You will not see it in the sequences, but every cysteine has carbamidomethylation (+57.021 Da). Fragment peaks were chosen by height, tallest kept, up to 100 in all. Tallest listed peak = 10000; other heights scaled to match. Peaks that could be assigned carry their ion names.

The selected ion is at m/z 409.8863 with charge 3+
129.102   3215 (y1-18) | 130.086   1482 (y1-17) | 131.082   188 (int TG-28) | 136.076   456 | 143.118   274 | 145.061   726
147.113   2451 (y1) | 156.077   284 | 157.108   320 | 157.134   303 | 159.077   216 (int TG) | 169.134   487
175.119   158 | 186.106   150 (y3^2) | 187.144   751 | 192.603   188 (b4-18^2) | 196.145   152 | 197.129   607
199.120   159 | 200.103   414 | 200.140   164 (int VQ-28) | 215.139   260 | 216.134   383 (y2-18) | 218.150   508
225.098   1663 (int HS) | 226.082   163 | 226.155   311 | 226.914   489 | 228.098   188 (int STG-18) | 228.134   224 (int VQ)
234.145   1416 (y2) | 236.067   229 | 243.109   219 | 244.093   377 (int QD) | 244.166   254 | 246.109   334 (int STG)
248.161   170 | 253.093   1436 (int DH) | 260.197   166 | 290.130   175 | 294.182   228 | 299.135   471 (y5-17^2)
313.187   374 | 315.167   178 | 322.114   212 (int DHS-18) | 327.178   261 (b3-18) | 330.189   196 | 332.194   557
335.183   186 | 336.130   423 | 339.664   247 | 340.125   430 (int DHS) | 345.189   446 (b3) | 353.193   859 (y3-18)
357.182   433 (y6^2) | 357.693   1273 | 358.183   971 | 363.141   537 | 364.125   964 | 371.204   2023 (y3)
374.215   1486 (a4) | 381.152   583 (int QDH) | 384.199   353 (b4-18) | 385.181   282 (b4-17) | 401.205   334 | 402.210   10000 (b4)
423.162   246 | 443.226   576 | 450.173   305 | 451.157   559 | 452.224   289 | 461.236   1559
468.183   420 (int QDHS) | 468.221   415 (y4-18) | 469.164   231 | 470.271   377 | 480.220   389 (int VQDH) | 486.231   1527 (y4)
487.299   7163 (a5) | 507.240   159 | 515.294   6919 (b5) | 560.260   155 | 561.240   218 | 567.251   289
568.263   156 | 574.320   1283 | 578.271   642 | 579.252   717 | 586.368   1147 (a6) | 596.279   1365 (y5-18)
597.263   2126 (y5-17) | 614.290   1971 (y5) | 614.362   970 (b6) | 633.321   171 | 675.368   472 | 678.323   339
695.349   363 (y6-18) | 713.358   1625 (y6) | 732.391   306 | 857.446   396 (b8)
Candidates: {"RSTGIVQDHSK": "very high, 99%"}
PTMs: none; Explained intensity: 71%

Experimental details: Cleavage enzyme: trypsin. For these measurements the instrument was Orbitrap Exploris 480 and fragmentation was done by HCD.